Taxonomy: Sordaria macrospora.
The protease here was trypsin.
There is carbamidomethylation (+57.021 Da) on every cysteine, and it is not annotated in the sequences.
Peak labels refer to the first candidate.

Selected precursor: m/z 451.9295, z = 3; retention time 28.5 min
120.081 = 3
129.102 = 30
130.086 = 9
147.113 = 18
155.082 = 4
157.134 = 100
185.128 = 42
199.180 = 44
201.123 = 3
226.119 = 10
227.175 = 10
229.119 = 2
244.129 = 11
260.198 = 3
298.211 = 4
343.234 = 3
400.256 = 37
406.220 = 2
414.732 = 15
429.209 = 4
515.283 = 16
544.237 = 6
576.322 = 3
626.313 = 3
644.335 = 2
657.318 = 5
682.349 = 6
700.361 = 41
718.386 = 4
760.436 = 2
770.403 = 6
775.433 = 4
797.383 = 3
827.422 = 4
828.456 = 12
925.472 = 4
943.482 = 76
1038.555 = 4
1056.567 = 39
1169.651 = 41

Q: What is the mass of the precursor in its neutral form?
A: It is 1352.767 Da, since (m/z − 1.00728) × 3 gives that value.

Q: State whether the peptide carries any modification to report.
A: Yes, record deamidation on N9.

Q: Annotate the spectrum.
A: y1-H2O (129.10) | y1-NH3 (130.09) | y1 (147.11) | internal-GP (155.08) | a2 (157.13) | b2 (185.13) | internal-LL-CO (199.18) | internal-ID-CO (201.12) | internal-LL (227.18) | internal-ID (229.12) | internal-DK (244.13) | b3 (298.21) | y3 (343.23) | y4 (400.26) | y8-NH3^2 (406.22) | y8^2 (414.73) | internal-DKGQ (429.21) | y5 (515.28) | y11-H2O^2 (576.32) | y6-NH3 (626.31) | y7 (700.36) | y8 (828.46) | y9-H2O (925.47) | y9 (943.48) | y10-H2O (1038.56) | y10 (1056.57) | y11 (1169.65)

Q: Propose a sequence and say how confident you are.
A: ALLIDKGQN(deam)GPVK - 0.99

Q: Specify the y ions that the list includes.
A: y1, y3, y4, y5, y7, y8, y9, y10 and y11.

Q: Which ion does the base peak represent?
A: The peak at m/z 157.134 is the ion a2, which here means the first 2 residues (AL), charge 1+, minus CO.

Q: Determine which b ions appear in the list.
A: b2 and b3.

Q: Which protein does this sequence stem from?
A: 3-hydroxyisobutyryl-CoA hydrolase (SMACR_02624, A0A8S9A3M2), residues 390 to 402.